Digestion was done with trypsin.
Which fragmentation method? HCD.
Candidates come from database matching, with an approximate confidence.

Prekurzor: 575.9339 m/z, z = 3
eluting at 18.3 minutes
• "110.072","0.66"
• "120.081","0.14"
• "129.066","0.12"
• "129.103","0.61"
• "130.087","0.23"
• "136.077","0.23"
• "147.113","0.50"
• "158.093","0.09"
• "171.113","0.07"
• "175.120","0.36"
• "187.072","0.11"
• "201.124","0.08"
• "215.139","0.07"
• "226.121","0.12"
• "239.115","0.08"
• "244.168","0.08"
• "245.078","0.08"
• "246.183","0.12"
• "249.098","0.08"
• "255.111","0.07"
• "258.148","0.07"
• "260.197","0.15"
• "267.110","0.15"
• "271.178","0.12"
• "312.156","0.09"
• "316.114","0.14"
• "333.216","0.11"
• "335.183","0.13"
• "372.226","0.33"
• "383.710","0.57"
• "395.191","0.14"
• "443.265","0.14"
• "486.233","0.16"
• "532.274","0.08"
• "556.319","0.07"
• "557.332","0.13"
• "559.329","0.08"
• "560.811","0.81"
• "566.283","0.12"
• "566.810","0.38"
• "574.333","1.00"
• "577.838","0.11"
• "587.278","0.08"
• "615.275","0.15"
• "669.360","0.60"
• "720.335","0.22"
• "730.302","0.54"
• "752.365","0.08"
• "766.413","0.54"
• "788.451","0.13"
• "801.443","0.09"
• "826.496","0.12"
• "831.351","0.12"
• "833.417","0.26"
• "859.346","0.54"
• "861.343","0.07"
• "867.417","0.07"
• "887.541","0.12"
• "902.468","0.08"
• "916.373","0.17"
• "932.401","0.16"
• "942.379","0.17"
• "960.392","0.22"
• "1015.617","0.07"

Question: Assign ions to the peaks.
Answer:
ion	m/z
y1 +K	147.113
y3 +PQ	372.226
y4 +A	443.265
y6 +PE	669.360
y6++	335.183
y7 +P	766.413
y7++	383.710
b4	486.233
b5 +E	615.275
b6 +D	730.302
b7 +E	859.346
b8 +T	960.392
y1-H2O	129.103
y1-NH3	130.087
y2-NH3	258.148
b2-NH3	255.111
b8-H2O	942.379
a5	587.278
a7	831.351
a8	932.401
internal PPEA	395.191

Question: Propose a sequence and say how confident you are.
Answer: DRVDEDETPPEAPQK (99%)

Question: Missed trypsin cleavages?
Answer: 1: after R2.